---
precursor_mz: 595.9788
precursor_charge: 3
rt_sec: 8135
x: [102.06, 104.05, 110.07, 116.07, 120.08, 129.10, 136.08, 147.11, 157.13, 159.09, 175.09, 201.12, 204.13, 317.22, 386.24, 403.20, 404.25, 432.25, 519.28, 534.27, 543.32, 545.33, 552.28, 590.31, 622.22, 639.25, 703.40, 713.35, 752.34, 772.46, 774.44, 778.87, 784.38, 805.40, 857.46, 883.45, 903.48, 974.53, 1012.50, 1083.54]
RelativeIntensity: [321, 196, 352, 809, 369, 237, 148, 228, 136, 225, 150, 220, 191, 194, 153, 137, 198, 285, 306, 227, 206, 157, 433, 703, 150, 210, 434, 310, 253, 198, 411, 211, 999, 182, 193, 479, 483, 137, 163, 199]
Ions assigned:
- 147.11: y1+ +K
- 204.13: y2+ +G
- 317.22: y3+ +L
- 404.25: y4+ +S
- 519.28: y5+ +D
- 590.31: y6+ +A
- 703.40: y7+ +L
- 774.44: y8+ +A
- 903.48: y9+ +E
- 386.24: b4+
- 713.35: b7+ +PDD
- 784.38: b8+ +A
- 883.45: b9+ +V
- 1012.50: b10+ +E
- 1083.54: b11+ +A
- 129.10: y1-H2O+
- 201.12: internal TV
- 102.06: E immonium
Matches:
- KGTVPDDAVEALADSLGK (prob. 0.99)
Modified residues: none | Molecular formula: C76H128N20O29 | Monoisotopic mass: 1784.9156 Da | Precursor error: -0.6 ppm | Species: Homo sapiens

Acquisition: The sample was obtained from Homo sapiens. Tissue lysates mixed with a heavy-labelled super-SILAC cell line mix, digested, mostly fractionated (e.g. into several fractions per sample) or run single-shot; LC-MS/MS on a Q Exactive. Sample details: material: cell line. Peptides were fragmented with HCD.